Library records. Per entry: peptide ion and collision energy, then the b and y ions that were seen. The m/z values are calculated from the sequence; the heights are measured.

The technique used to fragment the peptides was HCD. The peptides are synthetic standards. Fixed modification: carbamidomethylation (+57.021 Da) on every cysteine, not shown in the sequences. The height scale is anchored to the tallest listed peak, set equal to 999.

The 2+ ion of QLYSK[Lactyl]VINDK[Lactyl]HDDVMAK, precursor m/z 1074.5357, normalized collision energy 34
```text
147.113;425 (y1)
218.150;554 (y2)
242.150;982 (b2)
349.190;420 (y3)
405.213;750 (b3)
448.259;302 (y4)
492.245;170 (b4)
563.286;245 (y5)
678.313;364 (y6)
815.372;660 (y7)
872.433;137 (y14 2+)
1015.488;665 (y8)
1130.515;354 (y9)
1244.558;868 (y10)
1357.642;999 (y11)
1456.710;632 (y12)
1656.826;159 (y13)
1743.858;291 (y14)
1906.922;168 (y15)
```

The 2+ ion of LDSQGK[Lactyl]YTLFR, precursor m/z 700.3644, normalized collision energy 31
```text
175.119;664 (y1)
229.118;571 (b2)
316.150;211 (b3)
322.187;290 (y2)
435.271;158 (y3)
444.209;92 (b4)
450.253;11 (y6 2+)
478.764;6 (y7 2+)
536.319;348 (y4)
542.793;60 (y8 2+)
586.309;43 (y9 2+)
613.309;38 (b10 2+)
699.382;935 (y5)
864.410;3 (b7)
899.499;200 (y6)
956.520;999 (y7)
1084.579;113 (y8)
1171.611;378 (y9)
1225.610;26 (b10)
1286.638;75 (y10)
```

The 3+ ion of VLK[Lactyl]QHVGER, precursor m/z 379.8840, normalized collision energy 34
```text
175.119;408 (y1)
181.095;5 (y3 2+)
213.160;40 (b2)
299.159;272 (y5 2+)
304.162;40 (y2)
361.183;739 (y3)
363.188;36 (y6 2+)
413.276;17 (b3)
460.251;716 (y4)
463.246;306 (y7 2+)
519.788;79 (y8 2+)
597.310;999 (y5)
678.393;17 (b5)
725.369;708 (y6)
925.485;159 (y7)
```

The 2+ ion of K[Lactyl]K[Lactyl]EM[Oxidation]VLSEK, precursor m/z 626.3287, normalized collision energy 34
```text
147.113;645 (y1)
276.155;262 (y2)
363.187;999 (y3)
401.239;522 (b2)
476.271;349 (y4)
526.271;88 (y8 2+)
530.282;289 (b3)
575.340;156 (y5)
677.317;187 (b4)
722.375;164 (y6)
776.386;246 (b5)
851.418;847 (y7)
1051.534;315 (y8)
```

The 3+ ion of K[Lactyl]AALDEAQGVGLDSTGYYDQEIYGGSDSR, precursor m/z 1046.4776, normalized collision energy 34
```text
175.119;115 (y1)
262.151;999 (y2)
272.160;170 (b2)
343.198;473 (b3)
350.679;17 (b6 2+)
377.178;85 (y3)
386.198;34 (b7 2+)
456.282;103 (b4)
464.210;92 (y4)
478.738;60 (b9 2+)
521.231;182 (y5)
528.272;19 (b10 2+)
571.309;129 (b5)
578.253;774 (y6)
700.351;136 (b6)
741.316;996 (y7)
771.388;94 (b7)
854.400;514 (y8)
899.447;95 (b8)
956.452;180 (b18 2+)
956.468;180 (b9)
983.443;308 (y9)
1055.537;86 (b10)
1111.501;290 (y10)
1226.528;400 (y11)
1340.669;30 (b13)
1389.592;335 (y12)
1552.655;92 (y13)
1609.677;163 (y14)
1710.724;41 (y15)
1797.756;32 (y16)
```

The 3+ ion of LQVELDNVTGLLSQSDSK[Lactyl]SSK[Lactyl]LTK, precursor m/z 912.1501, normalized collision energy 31
```text
147.113;604 (y1)
242.150;999 (b2)
248.160;651 (y2)
341.218;125 (b3)
361.245;548 (y3)
470.261;106 (b4)
511.790;159 (y8 2+)
561.361;129 (y4)
583.345;96 (b5)
648.393;696 (y5)
698.372;227 (b6)
735.425;665 (y6)
776.907;41 (y13 2+)
812.415;103 (b7)
911.483;312 (b8)
935.541;234 (y7)
1012.531;89 (b9)
1022.573;308 (y8)
1069.552;483 (b10)
1137.600;356 (y9)
1182.636;317 (b11)
1187.603;24 (b21 2+)
1224.632;876 (y10)
1295.721;90 (b12)
1352.690;259 (y11)
1439.722;215 (y12)
1665.891;21 (y14)
1799.902;71 (b17)
1823.960;21 (y16)
```

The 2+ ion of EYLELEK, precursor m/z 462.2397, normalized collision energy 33
```text
147.113;737 (y1)
276.155;538 (y2)
293.113;68 (b2)
316.187;53 (y5 2+)
389.239;913 (y3)
397.718;8 (y6 2+)
406.197;38 (b3)
518.282;999 (y4)
631.366;854 (y5)
794.429;76 (y6)
```

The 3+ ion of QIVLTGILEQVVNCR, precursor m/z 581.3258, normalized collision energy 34
```text
175.119;227 (y1)
242.150;133 (b2)
335.150;109 (y2)
341.218;87 (b3)
449.193;445 (y3)
454.302;31 (b4)
548.261;999 (y4)
612.372;271 (b6)
647.329;595 (y5)
725.456;241 (b7)
775.388;450 (y6)
838.540;62 (b8)
904.431;341 (y7)
1017.515;93 (y8)
```

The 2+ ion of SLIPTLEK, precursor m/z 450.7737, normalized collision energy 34
```text
147.113;155 (y1)
201.123;622 (b2)
276.155;226 (y2)
294.174;134 (y5 2+)
389.239;209 (y3)
407.258;14 (y7 2+)
490.287;157 (y4)
587.340;999 (y5)
700.424;251 (y6)
```

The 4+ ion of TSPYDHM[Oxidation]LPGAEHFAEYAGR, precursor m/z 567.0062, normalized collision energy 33
```text
175.119;104 (y1)
189.087;346 (b2)
232.140;34 (y2)
303.178;69 (y3)
435.539;100 (y12 3+)
466.241;195 (y4)
473.233;22 (y13 3+)
475.728;252 (y8 2+)
540.249;36 (y9 2+)
558.245;11 (b10 2+)
567.932;70 (y15 3+)
575.767;26 (y10 2+)
595.283;243 (y5)
600.595;16 (b16 3+)
604.278;140 (y11 2+)
606.274;53 (y16 3+)
652.805;999 (y12 2+)
654.949;8 (b17 3+)
658.285;11 (b12 2+)
660.628;75 (y17 3+)
666.321;681 (y6)
692.979;309 (y18 3+)
709.347;153 (y13 2+)
721.990;29 (y19 3+)
782.864;41 (y14 2+)
813.389;600 (y7)
851.394;38 (y15 2+)
908.907;52 (y16 2+)
950.448;199 (y8)
961.408;8 (b8)
990.439;16 (y17 2+)
1079.490;58 (y9)
1150.528;28 (y10)
1207.549;54 (y11)
1304.602;160 (y12)
1417.686;24 (y13)
```

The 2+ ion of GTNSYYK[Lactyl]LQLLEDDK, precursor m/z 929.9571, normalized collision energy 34
```text
147.113;430 (y1)
159.076;192 (b2)
262.140;595 (y2)
273.119;102 (b3)
360.151;239 (b4)
377.167;407 (y3)
506.209;598 (y4)
523.215;89 (b5)
619.293;843 (y5)
732.377;830 (y6)
860.436;406 (y7)
973.520;999 (y8)
1127.537;64 (b9)
1173.636;833 (y9)
1336.699;953 (y10)
1499.763;223 (y11)
1586.795;150 (y12)
```

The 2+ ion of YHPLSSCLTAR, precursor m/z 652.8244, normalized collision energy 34
```text
175.119;48 (y1)
246.156;6 (y2)
301.130;519 (b2)
347.204;4 (y3)
398.182;9 (b3)
460.288;5 (y4)
502.763;35 (y9 2+)
571.293;12 (y10 2+)
620.318;8 (y5)
707.350;27 (y6)
794.383;100 (y7)
907.467;57 (y8)
958.445;11 (b8)
1004.519;999 (y9)
```